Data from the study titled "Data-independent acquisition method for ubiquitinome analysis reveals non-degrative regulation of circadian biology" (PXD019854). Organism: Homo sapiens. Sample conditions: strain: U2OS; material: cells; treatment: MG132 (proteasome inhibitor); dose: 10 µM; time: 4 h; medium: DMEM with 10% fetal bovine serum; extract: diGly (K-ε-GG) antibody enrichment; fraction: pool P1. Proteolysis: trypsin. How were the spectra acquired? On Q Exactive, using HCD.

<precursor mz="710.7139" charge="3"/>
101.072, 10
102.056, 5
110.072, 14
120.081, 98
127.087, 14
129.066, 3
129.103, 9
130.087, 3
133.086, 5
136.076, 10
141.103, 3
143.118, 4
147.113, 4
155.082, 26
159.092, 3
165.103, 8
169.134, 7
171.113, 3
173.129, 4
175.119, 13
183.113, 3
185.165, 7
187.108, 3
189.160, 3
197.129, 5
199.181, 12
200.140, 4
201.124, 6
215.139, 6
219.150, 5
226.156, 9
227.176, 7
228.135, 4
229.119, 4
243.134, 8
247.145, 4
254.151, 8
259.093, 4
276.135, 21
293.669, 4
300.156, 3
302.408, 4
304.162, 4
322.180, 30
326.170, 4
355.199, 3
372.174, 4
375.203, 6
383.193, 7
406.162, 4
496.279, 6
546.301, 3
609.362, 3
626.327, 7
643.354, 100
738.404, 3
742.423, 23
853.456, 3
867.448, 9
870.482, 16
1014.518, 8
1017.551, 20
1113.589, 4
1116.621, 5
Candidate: GPVELLEEFVFQVPK(+114.04)ER
P(correct): 0.99
PTMs: a diglycine remnant of ubiquitin on K15; Elemental formula: C98H152N24O29; Calculated monoisotopic mass: 2129.1157 Da; Error: +2.0 ppm; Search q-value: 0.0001; Source protein: Integrator complex subunit 15 (INTS15, Q96N11); Residues: 43-59
Ion assignments: immonium Q at 101.072, immonium E at 102.056, immonium F at 120.081, a2 at 127.087, b2 at 155.082, int PV-CO at 169.134, y1 at 175.119, int PV at 197.129, int LL-CO at 199.181, int QV-CO at 200.140, int VE-CO at 201.124, int EL-CO at 215.139, int FV-CO at 219.150, a3 at 226.156, int LL at 227.176, int QV at 228.135, int VE at 229.119, int EL at 243.134, int FV at 247.145, b3 at 254.151, int EE at 259.093, int FQ at 276.135, y2 at 304.162, y4 2+ at 322.180, int PVE at 326.170, a4 at 355.199, int VFQ at 375.203, b4 at 383.193, int EEF at 406.162, b5 at 496.279, y3 at 546.301, b6 at 609.362, y4-NH3 at 626.327, y4 at 643.354, b7 at 738.404, y5 at 742.423, y6-NH3 at 853.456, b8 at 867.448, y6 at 870.482, b9 at 1014.518, y7 at 1017.551, b10 at 1113.589, y8 at 1116.621